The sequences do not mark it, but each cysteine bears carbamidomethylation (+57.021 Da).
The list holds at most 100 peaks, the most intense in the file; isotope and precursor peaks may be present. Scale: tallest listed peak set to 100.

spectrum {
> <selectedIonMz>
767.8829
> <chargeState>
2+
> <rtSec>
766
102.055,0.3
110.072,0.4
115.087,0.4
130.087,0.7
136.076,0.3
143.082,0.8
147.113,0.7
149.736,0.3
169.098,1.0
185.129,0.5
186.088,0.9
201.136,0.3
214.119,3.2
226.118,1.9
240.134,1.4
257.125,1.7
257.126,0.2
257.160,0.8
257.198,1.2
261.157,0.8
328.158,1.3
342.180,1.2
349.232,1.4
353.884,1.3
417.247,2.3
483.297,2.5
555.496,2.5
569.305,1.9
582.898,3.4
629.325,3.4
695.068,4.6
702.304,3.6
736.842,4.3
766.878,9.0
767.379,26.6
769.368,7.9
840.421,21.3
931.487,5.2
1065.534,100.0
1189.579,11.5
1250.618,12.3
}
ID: AAAAGQPQPNPDLER, high
PTMs: none
Molecular formula: C64H103N21O23
Bonds covered: 8 of 14
Protein match: Phospholipid-transporting ATPase (CHLRE_16g656500v5, A0A2K3CT80)
Order taken from the database: P7-Q8, P9-N10, P11-D12, L13-R15
Interpreted peaks:
m/z 417.247: y3
m/z 629.325: y5
m/z 840.421: y7
m/z 1065.534: y9
m/z 1250.618: y11
m/z 143.082: b2
m/z 214.119: b3
m/z 342.180: b5
m/z 115.087: a2
m/z 186.088: GQ internal
m/z 226.118: QP internal
m/z 257.125: AGQ internal
m/z 102.055: immonium E

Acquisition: The biological material was derived from Chlamydomonas reinhardtii. Experimental condition: material: cells, membrane-enriched pellet; treatment: UV-B; time: 16 h; medium: High Salt Medium. The sample was digested using trypsin. Analysis was carried out on Q Exactive HF.